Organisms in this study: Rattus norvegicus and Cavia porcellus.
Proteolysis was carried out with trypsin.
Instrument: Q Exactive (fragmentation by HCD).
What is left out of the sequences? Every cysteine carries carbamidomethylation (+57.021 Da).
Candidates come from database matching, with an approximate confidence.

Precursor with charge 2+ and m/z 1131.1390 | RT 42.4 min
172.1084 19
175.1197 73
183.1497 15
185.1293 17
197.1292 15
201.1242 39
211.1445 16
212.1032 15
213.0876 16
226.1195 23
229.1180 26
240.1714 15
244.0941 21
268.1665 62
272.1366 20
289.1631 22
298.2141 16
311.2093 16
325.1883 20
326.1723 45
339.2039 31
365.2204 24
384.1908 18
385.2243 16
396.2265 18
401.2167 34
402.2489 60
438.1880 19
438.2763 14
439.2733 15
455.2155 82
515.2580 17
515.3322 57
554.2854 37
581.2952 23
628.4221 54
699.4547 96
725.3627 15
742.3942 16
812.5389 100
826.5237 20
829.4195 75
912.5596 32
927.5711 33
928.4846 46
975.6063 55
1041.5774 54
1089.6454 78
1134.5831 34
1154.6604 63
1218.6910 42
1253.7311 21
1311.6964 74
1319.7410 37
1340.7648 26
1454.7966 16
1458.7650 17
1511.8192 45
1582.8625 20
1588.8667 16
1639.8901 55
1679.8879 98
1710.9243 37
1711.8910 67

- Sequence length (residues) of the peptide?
  Number of residues: 23.

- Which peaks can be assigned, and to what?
  175.1197,y1
268.1665,internal GIP
325.1883,internal LNP
339.2039,internal PGLA
384.1908,y3-NH3
396.2265,internal PGLAG
401.2167,y3
438.2763,b5
515.2580,y4
725.3627,y6-NH3
742.3942,y6
829.4195,y7
928.4846,y8
1041.5774,y9
1154.6604,y10
1253.7311,y11
1340.7648,y12
1454.7966,y13
1511.8192,y14
1582.8625,y15
1639.8901,y16
1710.9243,y17

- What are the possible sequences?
  IGIPGLAGAGNSVLLVSNLNPER - 99%